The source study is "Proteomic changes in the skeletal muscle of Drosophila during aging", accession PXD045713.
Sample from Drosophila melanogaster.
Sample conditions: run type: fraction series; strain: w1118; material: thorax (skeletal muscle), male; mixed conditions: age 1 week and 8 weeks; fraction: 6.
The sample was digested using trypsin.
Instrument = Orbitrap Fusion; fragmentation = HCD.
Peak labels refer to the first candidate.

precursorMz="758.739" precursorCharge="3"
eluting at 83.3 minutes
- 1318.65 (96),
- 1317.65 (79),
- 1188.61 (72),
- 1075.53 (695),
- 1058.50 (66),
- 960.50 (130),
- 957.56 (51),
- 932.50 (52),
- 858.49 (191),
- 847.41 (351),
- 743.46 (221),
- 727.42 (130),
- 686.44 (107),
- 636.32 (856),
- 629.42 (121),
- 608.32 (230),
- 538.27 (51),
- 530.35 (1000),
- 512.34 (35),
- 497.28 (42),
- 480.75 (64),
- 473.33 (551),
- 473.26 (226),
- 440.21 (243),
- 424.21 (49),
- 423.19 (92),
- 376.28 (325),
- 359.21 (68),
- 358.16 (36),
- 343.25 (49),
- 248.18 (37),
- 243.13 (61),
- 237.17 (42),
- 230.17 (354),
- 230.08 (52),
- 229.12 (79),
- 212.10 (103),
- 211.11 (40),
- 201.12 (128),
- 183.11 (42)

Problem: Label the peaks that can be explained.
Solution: 530.35 -> y3; 636.32 -> b3; 1075.53 -> b7; 473.33 -> y2; 230.17 -> cleaved tag; 847.41 -> b5; 376.28 -> y1; 440.21 -> internal-PNLD; 608.32 -> a3; 473.26 -> b2; 743.46 -> y6; 858.49 -> y7; 960.50 -> b6; 201.12 -> internal-LD-CO; 629.42 -> y4; 686.44 -> y5; 212.10 -> internal-PN; 1318.65 -> b9 isotope; 1317.65 -> b9; 229.12 -> internal-LD; 1188.61 -> b8; 359.21 -> b1; 1058.50 -> b7-NH3; 243.13 -> internal-IE; 230.08 -> internal-DGG; 932.50 -> a6; 957.56 -> y8; 237.17 -> y2 2+; 358.16 -> internal-DIE; 512.34 -> y3-H2O

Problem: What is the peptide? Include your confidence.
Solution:
#1 [+229.1629]-ENYPNLDIEVDGGVGPK[+229.1629] [99%]

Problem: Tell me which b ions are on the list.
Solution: b1, b2, b3, b5, b6, b7, b8 and b9.

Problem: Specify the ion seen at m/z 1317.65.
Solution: m/z 1317.65 is b9: the first 9 residues (ENYPNLDIE), charge 1+.

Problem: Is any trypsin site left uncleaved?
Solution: None present.